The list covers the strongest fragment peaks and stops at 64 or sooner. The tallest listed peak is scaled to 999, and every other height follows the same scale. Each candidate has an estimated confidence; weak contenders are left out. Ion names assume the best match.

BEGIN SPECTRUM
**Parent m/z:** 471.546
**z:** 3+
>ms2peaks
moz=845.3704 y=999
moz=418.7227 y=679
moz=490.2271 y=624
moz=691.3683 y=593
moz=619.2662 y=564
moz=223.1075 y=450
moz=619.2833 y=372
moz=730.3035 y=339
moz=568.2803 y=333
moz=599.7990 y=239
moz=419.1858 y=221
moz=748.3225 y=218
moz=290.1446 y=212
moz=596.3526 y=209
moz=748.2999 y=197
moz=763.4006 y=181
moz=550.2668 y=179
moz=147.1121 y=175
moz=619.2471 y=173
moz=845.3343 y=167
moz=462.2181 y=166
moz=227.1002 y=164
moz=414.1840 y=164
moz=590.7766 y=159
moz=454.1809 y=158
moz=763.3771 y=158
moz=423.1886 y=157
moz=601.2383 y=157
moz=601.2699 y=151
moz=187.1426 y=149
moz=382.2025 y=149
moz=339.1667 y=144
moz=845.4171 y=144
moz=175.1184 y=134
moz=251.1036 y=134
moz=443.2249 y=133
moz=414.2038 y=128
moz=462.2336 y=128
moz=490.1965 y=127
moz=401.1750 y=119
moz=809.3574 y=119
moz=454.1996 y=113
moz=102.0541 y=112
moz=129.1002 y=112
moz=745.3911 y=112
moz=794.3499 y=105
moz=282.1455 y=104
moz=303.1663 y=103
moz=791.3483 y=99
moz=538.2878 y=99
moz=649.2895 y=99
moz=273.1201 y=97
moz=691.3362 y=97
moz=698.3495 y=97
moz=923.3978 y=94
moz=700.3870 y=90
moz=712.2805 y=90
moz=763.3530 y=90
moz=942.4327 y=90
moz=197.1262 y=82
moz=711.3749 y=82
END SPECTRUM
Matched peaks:
mz,ion
175.1184,y1
290.1446,y2
419.1858,y3
490.2271,y4
619.2662,y5
748.2999,y6
845.3704,y7
423.1886,y7^2
942.4327,y8
414.2038,b4
568.2803,b6
923.3978,b9
273.1201,y2-NH3
401.1750,y3-H2O
730.3035,y6-H2O
414.1840,y7-H2O^2
454.1996,b5-NH3
550.2668,b6-H2O
102.0541,immonium E
Top candidate: LGDQGPPEEAEDR (99%)
Theoretical neutral mass: 1411.6216 Da
Explained intensity: 40%
Bond coverage: 9 of 12
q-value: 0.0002
Species: Homo sapiens

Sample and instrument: Material from Homo sapiens was analysed. Protein cleavage by trypsin. Which instrument? TripleTOF 5600.